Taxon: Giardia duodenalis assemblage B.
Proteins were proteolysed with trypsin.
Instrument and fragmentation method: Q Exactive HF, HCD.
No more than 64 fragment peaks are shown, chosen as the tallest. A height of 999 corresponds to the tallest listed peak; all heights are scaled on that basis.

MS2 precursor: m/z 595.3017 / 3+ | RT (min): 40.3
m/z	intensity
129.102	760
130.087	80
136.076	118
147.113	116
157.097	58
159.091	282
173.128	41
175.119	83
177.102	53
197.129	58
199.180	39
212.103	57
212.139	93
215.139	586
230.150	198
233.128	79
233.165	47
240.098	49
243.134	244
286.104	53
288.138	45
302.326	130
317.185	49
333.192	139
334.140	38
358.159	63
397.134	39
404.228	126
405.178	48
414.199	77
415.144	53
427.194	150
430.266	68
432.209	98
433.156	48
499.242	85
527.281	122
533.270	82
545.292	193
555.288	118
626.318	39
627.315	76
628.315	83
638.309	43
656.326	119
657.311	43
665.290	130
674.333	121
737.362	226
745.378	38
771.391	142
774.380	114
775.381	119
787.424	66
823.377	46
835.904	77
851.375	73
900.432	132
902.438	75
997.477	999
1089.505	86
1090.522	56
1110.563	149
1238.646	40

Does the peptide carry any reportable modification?
None.

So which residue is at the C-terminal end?
The residue is lysine (K).

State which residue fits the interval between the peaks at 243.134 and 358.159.
Measured gap 115.025 versus residue mass 115.027: a match to aspartate (D).

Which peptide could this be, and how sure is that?
IEDSTKIPYGFEAWK
Est. probability: 0.99
Not ruled out: none in contention

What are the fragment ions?
997.477 y8+; 129.102 y1-H2O+; 215.139 a2+; 159.091 imm(W); 243.134 b2+; 737.362 y6+; 230.150 int TK; 1110.563 y9+; 771.391 y13++; 333.192 y2+; 900.432 y7+; 665.290 int PYGFEA; 404.228 y3+; 674.333 b6+; 656.326 b6-H2O+; 136.076 imm(Y); 147.113 y1+; 432.209 int DSTK; 212.139 int TK-H2O; 499.242 y8++; 533.270 y4+; 130.087 y1-NH3+; 835.904 y14++; 430.266 int STKI; 787.424 b7+; 358.159 b3+; 317.185 int STK; 433.156 int EDST; 405.178 int GFEA; 657.311 b6-NH3+; 1238.646 y10+; 626.318 b11++; 334.140 int GFE